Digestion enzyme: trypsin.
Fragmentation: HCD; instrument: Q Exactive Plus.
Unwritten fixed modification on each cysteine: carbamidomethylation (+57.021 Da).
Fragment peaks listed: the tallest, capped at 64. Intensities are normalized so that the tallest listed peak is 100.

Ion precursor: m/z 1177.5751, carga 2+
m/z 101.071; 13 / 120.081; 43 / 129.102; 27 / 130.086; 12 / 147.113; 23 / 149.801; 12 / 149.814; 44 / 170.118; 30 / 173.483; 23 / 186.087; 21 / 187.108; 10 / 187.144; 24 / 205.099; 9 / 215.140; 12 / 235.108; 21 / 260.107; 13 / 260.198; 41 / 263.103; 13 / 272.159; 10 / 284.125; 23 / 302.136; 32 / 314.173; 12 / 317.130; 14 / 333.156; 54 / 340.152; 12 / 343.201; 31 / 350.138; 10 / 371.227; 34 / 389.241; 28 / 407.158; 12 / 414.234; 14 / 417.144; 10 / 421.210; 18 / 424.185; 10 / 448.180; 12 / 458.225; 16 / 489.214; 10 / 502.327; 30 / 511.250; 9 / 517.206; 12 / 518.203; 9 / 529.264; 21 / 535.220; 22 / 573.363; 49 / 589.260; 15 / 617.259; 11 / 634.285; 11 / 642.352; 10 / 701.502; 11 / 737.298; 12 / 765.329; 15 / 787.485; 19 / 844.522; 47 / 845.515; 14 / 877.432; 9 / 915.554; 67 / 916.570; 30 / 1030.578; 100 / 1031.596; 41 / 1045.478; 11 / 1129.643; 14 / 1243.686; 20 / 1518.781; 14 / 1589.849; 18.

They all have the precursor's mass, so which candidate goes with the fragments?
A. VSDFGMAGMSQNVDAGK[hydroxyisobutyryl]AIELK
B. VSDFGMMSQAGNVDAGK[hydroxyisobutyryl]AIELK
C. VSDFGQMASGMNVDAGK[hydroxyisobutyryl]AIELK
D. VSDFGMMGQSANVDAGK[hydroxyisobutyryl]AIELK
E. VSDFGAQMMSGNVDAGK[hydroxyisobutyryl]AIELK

Selected: C, VSDFGQMASGMNVDAGK[hydroxyisobutyryl]AIELK. Match counts for b and y ions: 15 for A, 13 for B, 17 for C, 13 for D and 14 for E.

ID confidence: 90%
Annotation: {"147.113": "y1", "260.198": "y2", "389.241": "y3", "502.327": "y4", "573.363": "y5", "787.485": "y6", "844.522": "y7", "915.554": "y8", "1030.578": "y9", "1129.643": "y10", "1243.686": "y11", "1518.781": "y14", "1589.849": "y15", "187.108": "b2", "302.136": "b3", "634.285": "b6", "765.329": "b7", "129.102": "y1-H2O", "130.086": "y1-NH3", "371.227": "y3-H2O", "284.125": "b3-H2O", "617.259": "b6-NH3", "186.087": "int(GQ)", "205.099": "int(FG)", "235.108": "int(DF-CO)", "260.107": "int(QM)", "263.103": "int(DF)", "272.159": "int(GK[hydroxyisobutyryl])", "314.173": "int(AIE)", "317.130": "int(GQM)", "333.156": "int(FGQ)", "343.201": "int(AGK[hydroxyisobutyryl])", "350.138": "int(SDF)", "407.158": "int(SDFG)", "414.234": "int(AGK[hydroxyisobutyryl]A)", "458.225": "int(DAGK[hydroxyisobutyryl])", "101.071": "immonium Q", "120.081": "immonium F"}